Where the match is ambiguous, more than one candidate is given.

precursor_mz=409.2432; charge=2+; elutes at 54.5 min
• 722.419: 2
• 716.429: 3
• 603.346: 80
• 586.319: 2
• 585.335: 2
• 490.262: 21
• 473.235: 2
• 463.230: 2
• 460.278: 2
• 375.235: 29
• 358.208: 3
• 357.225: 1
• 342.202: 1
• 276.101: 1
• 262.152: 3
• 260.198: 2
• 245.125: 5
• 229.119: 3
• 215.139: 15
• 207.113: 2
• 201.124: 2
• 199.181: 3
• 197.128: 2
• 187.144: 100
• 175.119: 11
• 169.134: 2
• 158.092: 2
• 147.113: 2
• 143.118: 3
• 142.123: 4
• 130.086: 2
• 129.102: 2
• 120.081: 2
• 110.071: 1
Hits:
1. TLIDSIR (strong)
Modifications: none; Mass error: +1.6 ppm; Backbone bonds with an ion: 5 of 6; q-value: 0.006; Residues the ladder does not order: S5-I6
What each peak is:
• 722.419: 2 none
• 716.429: 3 y6
• 603.346: 80 y5
• 586.319: 2 y5-NH3
• 585.335: 2 y5-H2O
• 490.262: 21 y4
• 473.235: 2 y4-NH3
• 463.230: 2 none
• 460.278: 2 none
• 375.235: 29 y3
• 358.208: 3 y3-NH3
• 357.225: 1 y3-H2O
• 342.202: 1 LID internal
• 276.101: 1 none
• 262.152: 3 none
• 260.198: 2 none
• 245.125: 5 none
• 229.119: 3 ID internal
• 215.139: 15 b2
• 207.113: 2 none
• 201.124: 2 SI internal
• 199.181: 3 none
• 197.128: 2 b2-H2O
• 187.144: 100 a2
• 175.119: 11 y1
• 169.134: 2 none
• 158.092: 2 y1-NH3
• 147.113: 2 none
• 143.118: 3 none
• 142.123: 4 none
• 130.086: 2 none
• 129.102: 2 none
• 120.081: 2 none
• 110.071: 1 none

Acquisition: Peptides were generated by digestion with trypsin. Setup: Orbitrap Exploris 480, HCD.